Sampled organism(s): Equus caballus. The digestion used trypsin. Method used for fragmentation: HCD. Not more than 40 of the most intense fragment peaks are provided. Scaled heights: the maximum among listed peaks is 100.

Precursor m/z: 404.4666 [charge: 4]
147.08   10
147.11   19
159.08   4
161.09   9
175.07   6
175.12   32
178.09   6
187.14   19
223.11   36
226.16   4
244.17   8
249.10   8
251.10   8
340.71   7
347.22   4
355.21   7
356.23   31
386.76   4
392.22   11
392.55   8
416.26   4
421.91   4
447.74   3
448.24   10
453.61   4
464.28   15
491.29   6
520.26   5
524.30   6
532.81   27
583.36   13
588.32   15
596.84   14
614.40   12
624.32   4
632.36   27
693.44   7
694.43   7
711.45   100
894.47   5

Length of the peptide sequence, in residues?
13 residues long.

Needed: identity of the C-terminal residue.
R = arginine.

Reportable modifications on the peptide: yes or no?
No modification to report.

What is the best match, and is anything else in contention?
TSYAQHQQVRQIR - 0.99

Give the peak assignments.
161.09 a2, 175.12 y1, 416.26 y3, 421.91 y10^3, 464.28 y7^2, 524.30 y8-NH3^2, 532.81 y8^2, 588.32 y9-NH3^2, 596.84 y9^2, 632.36 y10^2